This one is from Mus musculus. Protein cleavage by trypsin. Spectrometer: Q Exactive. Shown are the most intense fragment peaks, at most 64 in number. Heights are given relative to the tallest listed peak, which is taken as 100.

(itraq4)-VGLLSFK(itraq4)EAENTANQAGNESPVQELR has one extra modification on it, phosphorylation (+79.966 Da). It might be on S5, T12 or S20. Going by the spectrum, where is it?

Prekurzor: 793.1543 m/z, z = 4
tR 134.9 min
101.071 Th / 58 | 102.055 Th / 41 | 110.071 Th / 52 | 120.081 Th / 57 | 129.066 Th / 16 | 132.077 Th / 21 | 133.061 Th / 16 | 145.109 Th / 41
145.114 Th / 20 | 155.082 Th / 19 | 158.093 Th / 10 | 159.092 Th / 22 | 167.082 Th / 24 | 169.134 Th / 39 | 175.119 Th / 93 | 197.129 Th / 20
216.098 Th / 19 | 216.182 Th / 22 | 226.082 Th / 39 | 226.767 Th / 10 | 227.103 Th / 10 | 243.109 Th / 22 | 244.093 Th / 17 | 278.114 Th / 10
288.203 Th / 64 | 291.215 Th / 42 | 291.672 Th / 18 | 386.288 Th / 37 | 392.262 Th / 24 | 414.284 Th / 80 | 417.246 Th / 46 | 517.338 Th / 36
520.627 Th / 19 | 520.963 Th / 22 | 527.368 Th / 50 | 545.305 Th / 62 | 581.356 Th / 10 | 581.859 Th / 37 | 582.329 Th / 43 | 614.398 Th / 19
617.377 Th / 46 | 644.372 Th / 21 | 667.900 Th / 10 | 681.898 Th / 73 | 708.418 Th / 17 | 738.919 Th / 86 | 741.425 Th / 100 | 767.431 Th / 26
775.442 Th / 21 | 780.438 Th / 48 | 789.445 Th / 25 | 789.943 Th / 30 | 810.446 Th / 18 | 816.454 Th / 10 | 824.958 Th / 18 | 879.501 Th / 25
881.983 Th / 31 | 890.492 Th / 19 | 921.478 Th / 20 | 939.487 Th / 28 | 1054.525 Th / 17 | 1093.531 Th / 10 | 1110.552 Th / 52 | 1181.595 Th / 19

Placement on S20 fits b12++ at 789.445, b13++ at 824.958 and b14++ at 881.983; placement on T12 does not. Localization to S20 is in line with b9++ at 617.377, b10++ at 681.898 and b11++ at 738.919; localization to S5 is not. The peptide is (itraq4)-VGLLSFK(itraq4)EAENTANQAGNES(ph)PVQELR, with the modification on S20.

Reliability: confident
Annotation: 741.425 is y6; 175.119 is y1; 738.919 is b11++; 414.284 is b3; 681.898 is b10++; 288.203 is y2; 545.305 is y4; 101.071 is Q immonium; 120.081 is F immonium; 1110.552 is y10-H3PO4; 527.368 is b4; 780.438 is b12-H2O++; 417.246 is y3; 617.377 is b9++; 145.109 is tag ion; 102.055 is E immonium; 169.134 is internal PV-CO; 226.082 is internal EN-H2O; 386.288 is a3; 581.859 is b8++; 517.338 is b7++; 881.983 is b14++; 789.943 is b12++ isotope; 939.487 is y8-H3PO4; 789.445 is b12++; 216.182 is a1; 243.109 is internal NQ; 644.372 is y5; 197.129 is internal PV; 216.098 is internal NT; 614.398 is b5; 1181.595 is y11-H3PO4; 810.446 is y7-H3PO4; 824.958 is b13++; 244.093 is internal EN; 129.066 is internal AG; 816.454 is b13-NH3++; 158.093 is y1-NH3